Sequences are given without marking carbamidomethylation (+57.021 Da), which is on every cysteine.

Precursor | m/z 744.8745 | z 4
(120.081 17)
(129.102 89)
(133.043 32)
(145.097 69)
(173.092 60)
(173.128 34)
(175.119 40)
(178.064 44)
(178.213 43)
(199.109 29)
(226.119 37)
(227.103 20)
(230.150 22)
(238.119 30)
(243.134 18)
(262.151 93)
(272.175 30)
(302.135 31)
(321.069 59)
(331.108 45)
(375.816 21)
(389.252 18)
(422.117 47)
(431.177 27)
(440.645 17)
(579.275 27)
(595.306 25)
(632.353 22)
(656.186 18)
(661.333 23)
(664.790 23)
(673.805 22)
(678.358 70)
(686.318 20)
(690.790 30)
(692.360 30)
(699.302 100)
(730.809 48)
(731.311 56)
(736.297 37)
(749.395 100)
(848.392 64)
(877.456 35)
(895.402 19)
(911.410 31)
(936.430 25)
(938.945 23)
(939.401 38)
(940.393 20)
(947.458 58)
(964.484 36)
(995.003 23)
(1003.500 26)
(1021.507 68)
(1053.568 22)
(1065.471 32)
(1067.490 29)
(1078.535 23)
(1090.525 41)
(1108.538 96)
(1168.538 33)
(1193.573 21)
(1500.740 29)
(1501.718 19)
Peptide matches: no confident match

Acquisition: Sample: Borreliella burgdorferi. Recorded for this sample: run type: fraction series; strain: B31-5A4; extract: total proteome, high pH reversed-phase fractionation; fraction: fraction 8.